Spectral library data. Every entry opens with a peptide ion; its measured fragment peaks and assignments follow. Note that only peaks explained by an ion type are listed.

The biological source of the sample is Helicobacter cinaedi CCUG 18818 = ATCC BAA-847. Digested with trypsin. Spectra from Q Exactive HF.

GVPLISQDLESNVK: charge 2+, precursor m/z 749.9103
[
1342.718 -> 8 y12
1245.674 -> 13 y11
1132.586 -> 64 y10
1115.558 -> 5 y10-NH3
1019.500 -> 100 y9
932.468 -> 15 y8
915.447 -> 9 y8-NH3
804.409 -> 23 y7
689.384 -> 17 y6
671.863 -> 23 y12++
663.352 -> 3 y12-NH3++
654.349 -> 9 PLISQD internal
576.300 -> 12 y5
558.291 -> 2 y5-H2O
480.317 -> 4 b5
452.325 -> 6 a5
447.257 -> 26 y4
444.209 -> 6 ISQD internal
411.261 -> 7 PLIS internal
367.236 -> 8 b4
360.223 -> 7 y3
358.161 -> 3 DLE internal
339.240 -> 5 a4
331.125 -> 6 SQD internal
324.228 -> 18 PLI internal
254.150 -> 16 b3
246.182 -> 4 y2
229.119 -> 2 DL internal
228.170 -> 3 y2-H2O
216.098 -> 3 SQ internal
211.144 -> 96 PL internal
202.082 -> 2 SN internal
201.123 -> 4 IS internal
183.149 -> 92 PL-CO internal
157.097 -> 3 b2
147.112 -> 9 y1
130.086 -> 5 y1-NH3
129.102 -> 25 a2
]
Assignment confidence: very strong

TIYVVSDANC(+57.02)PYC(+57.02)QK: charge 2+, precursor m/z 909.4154
[
1603.673 -> 9 y13
1440.624 -> 14 y12
1341.553 -> 45 y11
1242.485 -> 70 y10
1225.462 -> 7 y10-NH3
1155.444 -> 21 y9
1040.420 -> 35 y8
969.391 -> 20 y7
855.346 -> 25 y6
838.317 -> 8 y6-NH3
695.320 -> 96 y5
678.297 -> 7 y5-NH3
598.264 -> 8 y4
549.212 -> 6 PYC(+57.02)Q internal
477.272 -> 30 b4
459.260 -> 6 b4-H2O
449.279 -> 6 a4
435.203 -> 37 y3
421.154 -> 14 C(+57.02)PY internal
378.202 -> 100 b3
362.209 -> 8 YVV internal
360.192 -> 7 b3-H2O
289.095 -> 9 C(+57.02)Q internal
263.139 -> 45 YV internal
235.144 -> 48 YV-CO internal
215.139 -> 86 b2
187.144 -> 83 a2
147.113 -> 8 y1
136.076 -> 54 immonium Y
130.087 -> 7 y1-NH3
129.103 -> 15 y1-H2O
]
Assignment confidence: very strong

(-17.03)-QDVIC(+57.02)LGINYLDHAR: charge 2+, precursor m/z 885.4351
[
1331.654 -> 34 y11
1314.620 -> 6 y11-NH3
1171.623 -> 41 y10
1154.598 -> 4 y10-NH3
1058.537 -> 100 y9
1041.513 -> 11 y9-NH3
1001.517 -> 16 y8
888.431 -> 48 y7
871.405 -> 7 y7-NH3
774.389 -> 15 y6
769.349 -> 4 b7
712.336 -> 3 b6
666.326 -> 6 y11++
611.326 -> 13 y5
599.249 -> 16 b5
529.771 -> 3 y9++
498.241 -> 15 y4
481.217 -> 2 y4-NH3
444.721 -> 3 y7++
444.230 -> 4 IC(+57.02)LG internal
439.219 -> 54 b4
411.224 -> 35 a4
383.215 -> 57 y3
366.189 -> 4 y3-NH3
331.144 -> 17 C(+57.02)LG internal
326.135 -> 15 b3
298.139 -> 11 a3
285.157 -> 2 GIN internal
274.122 -> 15 IC(+57.02) internal
246.156 -> 8 y2
246.127 -> 16 IC(+57.02)-CO internal
175.119 -> 13 y1
136.076 -> 5 immonium Y
133.043 -> 10 immonium C(cam)
]
Assignment confidence: very strong

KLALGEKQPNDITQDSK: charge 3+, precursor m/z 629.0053
[
1128.525 -> 8 y10-NH3
1017.483 -> 56 y9
999.475 -> 8 y9-H2O
920.431 -> 10 y8
878.961 -> 6 y16++
822.410 -> 10 y15++
740.462 -> 11 b7
578.279 -> 22 y5
509.245 -> 9 y9++
327.130 -> 9 PND internal
234.145 -> 40 y2
216.134 -> 6 y2-H2O
215.139 -> 4 IT internal
212.103 -> 7 PN internal
187.144 -> 9 IT-CO internal
147.113 -> 13 y1
130.086 -> 7 y1-NH3
129.102 -> 100 y1-H2O
101.071 -> 4 immonium Q
]
Assignment confidence: very strong